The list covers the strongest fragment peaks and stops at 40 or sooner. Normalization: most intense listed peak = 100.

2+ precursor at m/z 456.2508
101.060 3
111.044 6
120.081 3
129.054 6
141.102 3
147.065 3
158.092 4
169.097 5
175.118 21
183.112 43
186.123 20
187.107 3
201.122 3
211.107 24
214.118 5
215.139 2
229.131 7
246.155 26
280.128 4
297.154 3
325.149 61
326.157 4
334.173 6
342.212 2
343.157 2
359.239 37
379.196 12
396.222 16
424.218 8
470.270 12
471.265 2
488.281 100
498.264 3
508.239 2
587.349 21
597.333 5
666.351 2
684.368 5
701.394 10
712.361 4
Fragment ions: 488.281 is y4, 325.149 is b3, 183.112 is a2, 359.239 is y3, 246.155 is y2, 211.107 is b2, 175.118 is y1, 587.349 is y5, 186.123 is internal VN-CO, 396.222 is a4, 470.270 is y4-H2O, 701.394 is y6, 424.218 is b4, 229.131 is y2-NH3, 214.118 is internal VN, 684.368 is y6-NH3, 158.092 is y1-NH3, 297.154 is a3, 342.212 is y3-NH3, 343.157 is internal NVE
Peptide matches: {"[Gln->pyro-Glu]-QVNVEIAR": 0.99}
Modified residues: cyclisation to pyroglutamate on the N-terminus | Error: -0.2 ppm | Matched intensity: 84% | Backbone bonds with an ion: 6 of 7 | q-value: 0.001 | Protein: RNA-binding region RNP-1 domain-containing protein (DDB_G0284167, Q54Q30) | Protein positions: 85-92 | Measured neutral mass: 910.487 Da | Order taken from the database: Q1-V2

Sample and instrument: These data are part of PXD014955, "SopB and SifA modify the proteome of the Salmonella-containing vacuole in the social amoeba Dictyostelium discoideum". The study covers Dictyostelium discoideum and Salmonella enterica subsp. enterica serovar Typhimurium str. 14028S. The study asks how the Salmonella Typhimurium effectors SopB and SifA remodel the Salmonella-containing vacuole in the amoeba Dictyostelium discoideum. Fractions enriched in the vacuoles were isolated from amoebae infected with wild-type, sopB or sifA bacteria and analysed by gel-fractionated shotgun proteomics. The sample: fraction: gel slice 7. For digestion, trypsin was used. Instrument: Q Exactive, HCD.